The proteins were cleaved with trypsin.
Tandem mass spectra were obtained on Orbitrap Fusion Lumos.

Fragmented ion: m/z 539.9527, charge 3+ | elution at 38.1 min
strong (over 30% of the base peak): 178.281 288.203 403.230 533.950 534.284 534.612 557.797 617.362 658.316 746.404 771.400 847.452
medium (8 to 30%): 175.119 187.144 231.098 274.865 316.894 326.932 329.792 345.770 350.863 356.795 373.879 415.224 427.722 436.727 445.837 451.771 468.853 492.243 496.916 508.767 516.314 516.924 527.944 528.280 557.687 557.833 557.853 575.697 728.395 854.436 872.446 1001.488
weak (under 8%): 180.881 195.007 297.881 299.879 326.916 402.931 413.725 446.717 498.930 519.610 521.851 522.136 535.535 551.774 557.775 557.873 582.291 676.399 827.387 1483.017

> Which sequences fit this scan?
RISEGDLTETIDIR (0.99)

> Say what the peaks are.
175.119 -> y1, 231.098 -> TE internal, 288.203 -> y2, 403.230 -> y3, 415.224 -> y7-H2O²⁺, 427.722 -> b8-H2O²⁺, 436.727 -> b8²⁺, 492.243 -> b9-H2O²⁺, 516.314 -> y4, 533.950 -> parent-H2O³⁺, 534.284 -> parent-H2O³⁺ iso1, 551.774 -> b10²⁺, 557.797 -> y10-H2O²⁺, 617.362 -> y5, 658.316 -> b6, 728.395 -> y6-H2O, 746.404 -> y6, 771.400 -> b7, 847.452 -> y7, 854.436 -> b8-H2O, 872.446 -> b8, 1001.488 -> b9

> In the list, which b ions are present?
b6, b7, b8, b9 and b10.

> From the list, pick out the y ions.
y1, y2, y3, y4, y5, y6 and y7.

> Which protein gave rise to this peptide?
Methyl-accepting chemotaxis protein McpA (mcpA, P39214), residues 318 to 331.

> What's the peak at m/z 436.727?
The signal at m/z 436.727 corresponds to b8²⁺, namely the first 8 residues (RISEGDLT), charge 2+.